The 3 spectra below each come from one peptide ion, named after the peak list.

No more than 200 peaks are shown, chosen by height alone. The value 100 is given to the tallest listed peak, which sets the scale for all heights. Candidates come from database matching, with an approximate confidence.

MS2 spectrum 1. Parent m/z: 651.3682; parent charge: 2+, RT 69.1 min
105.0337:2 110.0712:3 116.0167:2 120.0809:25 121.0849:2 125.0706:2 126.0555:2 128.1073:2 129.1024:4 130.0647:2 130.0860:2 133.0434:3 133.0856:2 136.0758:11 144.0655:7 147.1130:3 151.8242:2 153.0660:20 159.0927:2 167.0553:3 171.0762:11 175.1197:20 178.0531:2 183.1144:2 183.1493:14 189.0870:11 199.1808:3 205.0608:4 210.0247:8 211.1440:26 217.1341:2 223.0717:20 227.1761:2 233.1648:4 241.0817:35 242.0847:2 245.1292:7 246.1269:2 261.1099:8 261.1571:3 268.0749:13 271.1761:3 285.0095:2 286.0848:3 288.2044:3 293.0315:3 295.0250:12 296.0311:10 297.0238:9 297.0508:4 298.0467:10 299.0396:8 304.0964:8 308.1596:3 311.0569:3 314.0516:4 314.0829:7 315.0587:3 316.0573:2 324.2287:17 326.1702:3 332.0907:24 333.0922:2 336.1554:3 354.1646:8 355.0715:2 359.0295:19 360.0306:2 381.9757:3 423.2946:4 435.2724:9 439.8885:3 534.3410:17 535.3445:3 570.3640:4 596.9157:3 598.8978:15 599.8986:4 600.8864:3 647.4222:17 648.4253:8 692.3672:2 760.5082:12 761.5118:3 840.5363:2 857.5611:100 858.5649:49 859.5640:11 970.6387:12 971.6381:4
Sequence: [+42.0106]-EC[+57.0215]LPLIVFLR
Estimated probability: 0.99
Not ruled out: none close
Identified fragments: 120.0809: imm(F), 121.0849: imm(F) isotope, 133.0434: imm(C(cam)), 144.0655: a1+, 175.1197: y1+, 271.1761: y2-NH3+, 288.2044: y2+, 304.0964: a2+, 314.0829: b2-H2O+, 324.2287: internal LPL, 332.0907: b2+, 333.0922: b2+ isotope, 423.2946: internal PLIV, 435.2724: y3+, 534.3410: y4+, 535.3445: y4+ isotope, 570.3640: internal PLIVF, 647.4222: y5+, 648.4253: y5+ isotope, 760.5082: y6+, 761.5118: y6+ isotope, 840.5363: y7-NH3+, 857.5611: y7+, 858.5649: y7+ isotope, 859.5640: y7+ 2nd isotope, 970.6387: y8+, 971.6381: y8+ isotope

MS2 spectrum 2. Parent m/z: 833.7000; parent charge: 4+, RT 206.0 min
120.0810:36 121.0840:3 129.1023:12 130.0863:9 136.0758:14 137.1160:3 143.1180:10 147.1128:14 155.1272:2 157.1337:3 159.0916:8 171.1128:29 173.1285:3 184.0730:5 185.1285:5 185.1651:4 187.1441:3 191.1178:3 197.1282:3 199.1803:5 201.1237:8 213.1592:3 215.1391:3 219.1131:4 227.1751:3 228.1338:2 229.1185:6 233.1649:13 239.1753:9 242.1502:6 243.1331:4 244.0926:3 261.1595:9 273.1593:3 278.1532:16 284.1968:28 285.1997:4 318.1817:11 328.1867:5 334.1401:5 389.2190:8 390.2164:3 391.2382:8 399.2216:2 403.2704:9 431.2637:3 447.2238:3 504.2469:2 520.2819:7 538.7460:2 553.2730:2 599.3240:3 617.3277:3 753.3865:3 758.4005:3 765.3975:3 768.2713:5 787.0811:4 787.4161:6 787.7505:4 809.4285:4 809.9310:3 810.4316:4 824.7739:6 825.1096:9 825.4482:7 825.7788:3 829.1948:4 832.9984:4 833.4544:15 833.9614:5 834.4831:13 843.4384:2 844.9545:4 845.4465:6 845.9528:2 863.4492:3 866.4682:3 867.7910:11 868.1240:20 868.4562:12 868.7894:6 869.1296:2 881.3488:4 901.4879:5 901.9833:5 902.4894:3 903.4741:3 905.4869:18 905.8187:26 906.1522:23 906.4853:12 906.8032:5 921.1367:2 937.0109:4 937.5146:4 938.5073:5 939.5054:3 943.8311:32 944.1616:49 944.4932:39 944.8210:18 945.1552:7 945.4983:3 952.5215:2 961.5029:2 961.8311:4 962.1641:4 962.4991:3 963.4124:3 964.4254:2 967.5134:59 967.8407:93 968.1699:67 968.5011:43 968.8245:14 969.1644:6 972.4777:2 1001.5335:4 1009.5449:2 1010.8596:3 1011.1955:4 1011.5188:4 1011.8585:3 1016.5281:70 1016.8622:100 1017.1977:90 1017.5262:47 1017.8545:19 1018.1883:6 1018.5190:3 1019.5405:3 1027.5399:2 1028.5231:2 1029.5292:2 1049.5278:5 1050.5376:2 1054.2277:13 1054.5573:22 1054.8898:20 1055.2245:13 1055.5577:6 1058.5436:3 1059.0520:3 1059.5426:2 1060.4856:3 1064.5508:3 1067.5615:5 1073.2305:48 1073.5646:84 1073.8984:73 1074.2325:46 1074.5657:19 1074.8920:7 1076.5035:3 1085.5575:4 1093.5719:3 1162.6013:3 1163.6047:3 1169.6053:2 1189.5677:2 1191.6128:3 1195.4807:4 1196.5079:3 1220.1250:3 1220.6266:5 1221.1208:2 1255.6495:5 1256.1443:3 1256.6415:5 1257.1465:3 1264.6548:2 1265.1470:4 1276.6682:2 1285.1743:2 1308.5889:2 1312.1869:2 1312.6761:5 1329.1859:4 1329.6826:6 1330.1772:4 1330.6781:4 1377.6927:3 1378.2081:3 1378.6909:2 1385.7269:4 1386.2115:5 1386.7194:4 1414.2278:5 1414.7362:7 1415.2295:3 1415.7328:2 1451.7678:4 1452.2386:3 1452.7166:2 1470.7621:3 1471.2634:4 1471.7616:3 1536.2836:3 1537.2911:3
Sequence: IGLFADIELSRNEALAALLRDGETLEELMK at M+1
Estimated probability: 0.90
Not ruled out: none close
Identified fragments: 120.0810: imm(F), 121.0840: imm(F) isotope, 129.1023: y1-H2O+, 130.0863: y1-NH3+, 143.1180: a2+, 147.1128: y1+, 157.1337: internal AL-CO, 171.1128: b2+, 173.1285: internal LS-CO, 185.1285: internal AL, 187.1441: internal TL-CO, 191.1178: internal FA-CO, 197.1282: internal TL-H2O, 199.1803: internal LL-CO, 201.1237: internal LS, 215.1391: internal TL, 219.1131: internal FA, 227.1751: internal LL, 229.1185: internal DI, 233.1649: internal LF-CO, 243.1331: internal IE, 244.0926: internal NE, 261.1595: internal LF, 278.1532: y2+, 284.1968: b3+, 285.1997: b3+ isotope, 318.1817: internal GLF, 334.1401: internal FAD, 389.2190: internal GLFA, 391.2382: y3+, 403.2704: a4+, 431.2637: b4+, 447.2238: internal LFAD, 520.2819: y4+, 599.3240: b6-H2O+, 617.3277: b6+, 765.3975: b14++, 787.0811: y21+++, 787.4161: y21+++ isotope, 787.7505: y21+++ 2nd isotope, 809.4285: y14++, 809.9310: y14++ isotope, 810.4316: y14++ 2nd isotope, 824.7739: y22+++, 825.1096: y22+++ isotope, 825.4482: y22+++ 2nd isotope, 825.7788: y22+++ 3rd isotope, 829.1948: precursor-NH3++++, 844.9545: y15++, 845.4465: y7-H2O+, 863.4492: y7+, 867.7910: y23+++, 868.1240: y23+++ isotope, 868.4562: y23+++ 2nd isotope, 868.7894: y23+++ 3rd isotope, 901.4879: y16++, 901.9833: y16++ isotope, 902.4894: y16++ 2nd isotope, 905.4869: y24+++, 905.8187: y24+++ isotope, 906.1522: y24+++ 2nd isotope, 906.4853: y24+++ 3rd isotope, 937.0109: y17++, 937.5146: y17++ isotope, 943.8311: y25+++, 944.1616: y25+++ isotope, 944.4932: y25+++ 2nd isotope, 944.8210: y25+++ 3rd isotope, 967.5134: y26+++, 967.8407: y26+++ isotope, 968.1699: y26+++ 2nd isotope, 968.5011: y26+++ 3rd isotope, 1001.5335: y18++, 1016.5281: y27+++, 1016.8622: y27+++ isotope, 1017.1977: y27+++ 2nd isotope, 1017.5262: y27+++ 3rd isotope, 1049.5278: y9+, 1050.5376: y9+ isotope, 1054.2277: y28+++, 1054.5573: y28+++ isotope, 1054.8898: y28+++ 2nd isotope, 1055.2245: y28+++ 3rd isotope, 1058.5436: y19++, 1059.0520: y19++ isotope, 1073.2305: y29+++, 1073.5646: y29+++ isotope, 1073.8984: y29+++ 2nd isotope, 1074.2325: y29+++ 3rd isotope, 1276.6682: b24-NH3++, 1285.1743: b24++, 1312.6761: b12-NH3+, 1470.7621: b27++, 1471.2634: b27++ isotope, 1471.7616: b27++ 2nd isotope

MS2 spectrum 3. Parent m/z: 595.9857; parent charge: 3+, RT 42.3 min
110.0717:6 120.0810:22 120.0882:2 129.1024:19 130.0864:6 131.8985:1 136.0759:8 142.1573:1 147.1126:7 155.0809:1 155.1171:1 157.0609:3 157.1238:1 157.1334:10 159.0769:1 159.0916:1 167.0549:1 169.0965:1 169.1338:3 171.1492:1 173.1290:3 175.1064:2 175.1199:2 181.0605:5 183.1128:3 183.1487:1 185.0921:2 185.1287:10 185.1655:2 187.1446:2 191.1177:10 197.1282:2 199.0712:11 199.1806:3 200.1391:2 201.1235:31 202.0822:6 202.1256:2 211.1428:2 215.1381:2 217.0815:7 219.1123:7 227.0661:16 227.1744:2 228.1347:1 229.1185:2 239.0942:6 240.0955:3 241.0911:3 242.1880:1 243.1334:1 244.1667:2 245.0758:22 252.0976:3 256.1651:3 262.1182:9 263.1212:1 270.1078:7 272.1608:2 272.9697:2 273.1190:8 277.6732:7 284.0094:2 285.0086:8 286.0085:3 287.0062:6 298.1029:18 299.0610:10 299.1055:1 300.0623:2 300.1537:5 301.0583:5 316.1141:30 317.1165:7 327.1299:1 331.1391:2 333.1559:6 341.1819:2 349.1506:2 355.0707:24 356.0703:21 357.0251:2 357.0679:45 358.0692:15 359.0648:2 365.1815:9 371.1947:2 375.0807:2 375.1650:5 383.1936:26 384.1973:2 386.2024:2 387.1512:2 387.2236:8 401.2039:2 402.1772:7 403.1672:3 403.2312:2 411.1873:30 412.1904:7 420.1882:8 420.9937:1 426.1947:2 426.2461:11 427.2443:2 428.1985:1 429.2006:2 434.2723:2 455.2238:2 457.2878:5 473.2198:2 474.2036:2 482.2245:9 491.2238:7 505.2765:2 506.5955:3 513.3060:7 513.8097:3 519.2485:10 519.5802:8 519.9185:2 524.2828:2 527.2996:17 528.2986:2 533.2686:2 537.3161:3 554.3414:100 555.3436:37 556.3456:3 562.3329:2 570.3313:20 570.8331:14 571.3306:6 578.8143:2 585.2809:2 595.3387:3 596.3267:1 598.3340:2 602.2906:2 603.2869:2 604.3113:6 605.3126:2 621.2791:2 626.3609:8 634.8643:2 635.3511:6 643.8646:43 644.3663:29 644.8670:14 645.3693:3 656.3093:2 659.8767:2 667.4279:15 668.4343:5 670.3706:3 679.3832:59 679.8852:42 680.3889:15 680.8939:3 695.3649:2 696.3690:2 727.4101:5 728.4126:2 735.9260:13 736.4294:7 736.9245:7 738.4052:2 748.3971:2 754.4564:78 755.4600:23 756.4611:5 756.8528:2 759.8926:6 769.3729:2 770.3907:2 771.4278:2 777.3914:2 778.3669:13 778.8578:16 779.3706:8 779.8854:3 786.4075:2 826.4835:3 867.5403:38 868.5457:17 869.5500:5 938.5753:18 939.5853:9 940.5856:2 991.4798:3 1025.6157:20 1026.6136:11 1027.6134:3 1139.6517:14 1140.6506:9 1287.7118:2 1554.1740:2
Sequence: EDALAFNSAISLPGPRK
Estimated probability: 0.99
Not ruled out: none close
Identified fragments: 120.0810: imm(F), 129.1024: y1-H2O+, 130.0864: y1-NH3+, 147.1126: y1+, 155.0809: internal PG, 157.1334: internal AL-CO, 159.0769: internal SA, 173.1290: internal IS-CO, 183.1128: internal IS-H2O, 183.1487: internal LP-CO, 185.1287: internal AL, 191.1177: internal AF-CO, 201.1235: internal IS, 202.0822: internal NS, 202.1256: internal IS isotope, 211.1428: internal LP, 217.0815: a2+, 219.1123: internal AF, 227.0661: b2-H2O+, 245.0758: b2+, 256.1651: internal ALA, 262.1182: internal FN, 263.1212: internal FN isotope, 272.1608: internal SAI, 273.1190: internal NSA, 277.6732: y5++, 298.1029: b3-H2O+, 299.1055: b3-H2O+ isotope, 300.1537: internal DAL, 316.1141: b3+, 317.1165: b3+ isotope, 331.1391: internal FNS-H2O, 333.1559: internal AFN, 349.1506: internal FNS, 371.1947: internal DALA, 386.2024: internal NSAI, 401.2039: a4+, 403.2312: internal ALAF, 411.1873: b4-H2O+, 412.1904: b4-H2O+ isotope, 420.1882: internal AFNS, 429.2006: b4+, 434.2723: y8++, 457.2878: y4+, 482.2245: b5-H2O+, 513.3060: y10++, 513.8097: y10++ isotope, 537.3161: y5-NH3+, 554.3414: y5+, 555.3436: y5+ isotope, 556.3456: y5+ 2nd isotope, 570.3313: y11++, 570.8331: y11++ isotope, 571.3306: y11++ 2nd isotope, 634.8643: y12-H2O++, 635.3511: y12-NH3++, 643.8646: y12++, 644.3663: y12++ isotope, 644.8670: y12++ 2nd isotope, 645.3693: y12++ 3rd isotope, 667.4279: y6+, 668.4343: y6+ isotope, 670.3706: y13-H2O++, 679.3832: y13++, 679.8852: y13++ isotope, 680.3889: y13++ 2nd isotope, 680.8939: y13++ 3rd isotope, 727.4101: y14-NH3++, 735.9260: y14++, 736.4294: y14++ isotope, 736.9245: y14++ 2nd isotope, 754.4564: y7+, 755.4600: y7+ isotope, 756.4611: y7+ 2nd isotope, 867.5403: y8+, 868.5457: y8+ isotope, 869.5500: y8+ 2nd isotope, 938.5753: y9+, 939.5853: y9+ isotope, 940.5856: y9+ 2nd isotope, 1025.6157: y10+, 1026.6136: y10+ isotope, 1027.6134: y10+ 2nd isotope, 1139.6517: y11+, 1140.6506: y11+ isotope

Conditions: The sample is from Homo sapiens. Proteolysis: trypsin. Note that fragmentation was by HCD.